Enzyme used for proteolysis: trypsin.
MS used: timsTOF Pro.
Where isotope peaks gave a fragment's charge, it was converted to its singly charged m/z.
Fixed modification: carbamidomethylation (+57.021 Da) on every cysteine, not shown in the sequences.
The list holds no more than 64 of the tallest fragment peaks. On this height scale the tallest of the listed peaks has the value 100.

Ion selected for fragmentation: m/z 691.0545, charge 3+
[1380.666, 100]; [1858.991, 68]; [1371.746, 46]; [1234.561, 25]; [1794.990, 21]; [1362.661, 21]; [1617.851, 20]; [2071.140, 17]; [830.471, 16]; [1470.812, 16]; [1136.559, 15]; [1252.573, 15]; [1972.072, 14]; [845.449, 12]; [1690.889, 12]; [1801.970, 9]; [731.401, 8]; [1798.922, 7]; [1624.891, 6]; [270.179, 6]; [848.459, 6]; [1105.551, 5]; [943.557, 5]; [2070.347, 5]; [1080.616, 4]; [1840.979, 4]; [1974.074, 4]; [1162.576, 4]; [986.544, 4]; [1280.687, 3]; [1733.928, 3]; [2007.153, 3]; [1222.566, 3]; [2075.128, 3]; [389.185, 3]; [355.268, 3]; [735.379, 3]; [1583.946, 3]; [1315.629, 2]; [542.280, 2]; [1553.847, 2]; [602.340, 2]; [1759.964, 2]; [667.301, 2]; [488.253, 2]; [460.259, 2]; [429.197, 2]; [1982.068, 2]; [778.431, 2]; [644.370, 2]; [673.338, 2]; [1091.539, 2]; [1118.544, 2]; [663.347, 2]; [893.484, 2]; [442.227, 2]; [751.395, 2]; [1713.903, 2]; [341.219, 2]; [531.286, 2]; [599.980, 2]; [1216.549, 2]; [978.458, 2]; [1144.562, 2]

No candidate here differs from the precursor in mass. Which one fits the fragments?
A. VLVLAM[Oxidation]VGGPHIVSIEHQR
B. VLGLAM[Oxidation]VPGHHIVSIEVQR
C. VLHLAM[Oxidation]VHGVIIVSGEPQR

VLGLAM[Oxidation]VPGHHIVSIEVQR (B). The counts of b and y ions that match are 4 for A, 14 for B and 4 for C.

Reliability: high
What each peak is: y4 (531.286), y5 (644.370), y6 (731.401), y7 (830.471), y8 (943.557), y9 (1080.616), y12 (1371.746), y13 (1470.812), y14 (1617.851), y16 (1801.970), y17 (1858.991), y18 (1972.072), y18++ (986.544), b3 (270.179), y14-CH4SO (1553.847), y15-CH4SO (1624.891), y17-CH4SO (1794.990), y17-H2O (1840.979), parent (2071.140), GLAM[Oxidation] internal (389.185), PGHH internal (429.197), PGHHI internal (542.280)